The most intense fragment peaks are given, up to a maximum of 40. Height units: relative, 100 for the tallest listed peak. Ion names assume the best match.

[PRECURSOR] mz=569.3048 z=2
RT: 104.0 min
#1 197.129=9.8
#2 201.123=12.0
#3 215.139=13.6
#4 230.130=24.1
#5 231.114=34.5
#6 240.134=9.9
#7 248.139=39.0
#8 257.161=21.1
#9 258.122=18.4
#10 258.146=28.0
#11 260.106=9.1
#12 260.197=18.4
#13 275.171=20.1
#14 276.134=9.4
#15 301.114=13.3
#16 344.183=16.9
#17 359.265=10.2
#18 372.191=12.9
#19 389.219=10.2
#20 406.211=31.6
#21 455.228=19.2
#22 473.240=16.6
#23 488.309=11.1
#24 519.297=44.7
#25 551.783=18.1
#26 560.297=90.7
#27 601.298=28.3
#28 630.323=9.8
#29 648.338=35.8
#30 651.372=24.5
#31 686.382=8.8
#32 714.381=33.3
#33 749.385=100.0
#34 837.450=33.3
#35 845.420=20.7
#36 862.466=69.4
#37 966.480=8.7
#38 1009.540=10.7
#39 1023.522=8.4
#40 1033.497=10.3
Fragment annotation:
197.129 → LT-H2O internal
215.139 → LT internal
248.139 → a2+
257.161 → y2-H2O+
258.122 → b2-H2O+
258.146 → y2-NH3+
260.106 → MQ internal
275.171 → y2+
276.134 → b2+
344.183 → LTQ[+0.9840] internal
372.191 → b3-NH3+
389.219 → b3+
406.211 → y3+
473.240 → b4-NH3+
519.297 → y4+
560.297 → prec-H2O++
601.298 → b5-H2O+
648.338 → y5+
714.381 → b6-H2O+
749.385 → y6+
845.420 → b7-H2O+
862.466 → y7+
1009.540 → y8+
Proposed peptides: {"QFLTQ[+0.9840]LMQK": 0.99}
PTMs: deamidation on Q5 | Chemical formula: C51H84N12O15S | Monoisotopic mass: 1136.5900 Da | Precursor mass error: +4.4 ppm | Share of listed intensity explained: 72% | Bond coverage: 7 of 8 | From protein: Splicing factor 3A subunit 1 (SF3A1, Q15459) | Organism: Homo sapiens
Likely also present: NGEWYEVLK, charge 2, m/z 569.28; its peaks: y2+ 260.197, b3+ 301.114, y3+ 359.265, y4+ 488.309, y5+ 651.372, y6+ 837.450

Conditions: The sample was obtained from Homo sapiens. Sample details: run type: fraction series; material: cell lysate tryptic digest; method: 2D SCX-RP UHPLC-MS/MS, long gradients; fraction: SCX 20 mM salt step. The protease used was trypsin. The experiment used HCD for fragmentation.